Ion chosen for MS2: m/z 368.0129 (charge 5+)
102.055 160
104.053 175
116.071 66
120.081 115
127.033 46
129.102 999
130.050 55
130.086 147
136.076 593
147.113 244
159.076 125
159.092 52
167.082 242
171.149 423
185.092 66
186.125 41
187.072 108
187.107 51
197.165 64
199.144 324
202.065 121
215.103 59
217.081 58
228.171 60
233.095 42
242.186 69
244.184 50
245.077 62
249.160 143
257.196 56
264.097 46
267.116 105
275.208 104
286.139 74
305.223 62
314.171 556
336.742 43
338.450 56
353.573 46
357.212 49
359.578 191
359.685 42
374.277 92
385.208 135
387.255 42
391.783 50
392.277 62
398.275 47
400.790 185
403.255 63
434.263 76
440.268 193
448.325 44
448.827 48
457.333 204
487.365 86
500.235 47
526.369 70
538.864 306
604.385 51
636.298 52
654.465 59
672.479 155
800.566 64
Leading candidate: VVDADEMYLKGKLVKK (confidence 99%)
Modifications: none; Molecular formula: C83H142N20O24S; Precursor mass error: +3.0 ppm; Intensity explained: 77%; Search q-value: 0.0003; Observed mass: 1835.028 Da
Marked peaks:
102.055 immonium E
104.053 immonium M
129.102 y1-H2O
130.086 y1-NH3
136.076 immonium Y
147.113 y1
159.076 int(DA-CO)
171.149 a2
186.125 int(KG)
187.072 int(DA)
187.107 int(VD-CO)
199.144 b2
215.103 int(VD)
217.081 int(DE-CO)
228.171 int(VK)
242.186 int(LK)
244.184 y4^2+
245.077 int(DE)
257.196 y2-H2O
275.208 y2
286.139 int(VDA)
305.223 y8^3+
314.171 b3
336.742 y6^2+
357.212 a4
359.578 y9^3+
374.277 y3
385.208 b4
392.277 y7-NH3^2+
398.275 int(GKLV)
400.790 y7^2+
403.255 y10^3+
457.333 y8^2+
487.365 y4
500.235 b5
538.864 y9^2+
604.385 y10^2+
672.479 y6
800.566 y7

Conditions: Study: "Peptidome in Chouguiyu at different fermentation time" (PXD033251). The sample derives from Siniperca chuatsi. The sample: material: fermented fish (Chouguiyu); treatment: spontaneous fermentation; time: 8 days fermentation; extract: peptide extract (0.01 M HCl, ethanol deproteinised). There was no protease digestion in this experiment. The instrument was Q Exactive HF, and the fragmentation method was HCD.